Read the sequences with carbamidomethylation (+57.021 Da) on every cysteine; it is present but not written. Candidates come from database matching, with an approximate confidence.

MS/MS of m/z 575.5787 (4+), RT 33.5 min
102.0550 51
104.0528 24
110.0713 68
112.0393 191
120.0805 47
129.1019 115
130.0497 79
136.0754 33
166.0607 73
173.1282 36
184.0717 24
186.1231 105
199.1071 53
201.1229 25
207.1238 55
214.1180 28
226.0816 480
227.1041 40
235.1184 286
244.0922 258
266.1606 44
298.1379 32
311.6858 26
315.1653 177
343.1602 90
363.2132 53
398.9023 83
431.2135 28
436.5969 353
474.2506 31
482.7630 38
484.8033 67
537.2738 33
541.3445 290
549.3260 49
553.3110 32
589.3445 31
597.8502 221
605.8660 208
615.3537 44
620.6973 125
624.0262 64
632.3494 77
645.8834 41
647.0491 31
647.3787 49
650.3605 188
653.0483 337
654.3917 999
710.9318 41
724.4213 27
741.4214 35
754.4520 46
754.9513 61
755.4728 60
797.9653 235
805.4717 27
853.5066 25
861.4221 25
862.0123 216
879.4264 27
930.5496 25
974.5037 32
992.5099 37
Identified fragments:
755.47: y7
541.34: y10(2+)
605.87: y11(2+)
654.39: y12(2+)
436.60: y12(3+)
710.93: y13(2+)
754.45: y14(2+)
797.97: y15(2+)
862.01: y16(2+)
930.55: y17(2+)
620.70: y17(3+)
653.05: y18(3+)
130.05: b1
244.09: b2
343.16: b3
879.43: b8
992.51: b9
645.88: y12-NH3(2+)
853.51: y16-NH3(2+)
226.08: b2-H2O
861.42: b8-H2O
431.21: b8-H2O(2+)
974.50: b9-H2O
102.06: a1
315.17: a3
173.13: SL-CO internal
186.12: NV-CO internal
199.11: PE-CO internal
201.12: SL internal
207.12: PH-CO internal
214.12: NV internal
227.10: PE internal
235.12: PH internal
266.16: HK internal
363.21: PHK internal
537.27: PHKSS internal
553.31: PEGIR internal
650.36: PHKSSL internal
110.07: Imm-H
754.95: y14(2+) M+1
Top candidate: [Acetyl]-SNVPHKSSLPEGIRPGTVLRI
Posterior probability: 99%
Formula: C101H171N31O30
Theoretical neutral mass: 2298.2808 Da
Bond coverage: 12 of 20
Source protein: Galectin-7 (LGALS7, P47929)
Protein positions: 2-22
Organism: Homo sapiens
Measured neutral mass: 2298.286 Da
Order not shown by the fragments: G12-R14, P15-I21

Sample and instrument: The sample analysed here came from Homo sapiens. Note that fragmentation was by HCD.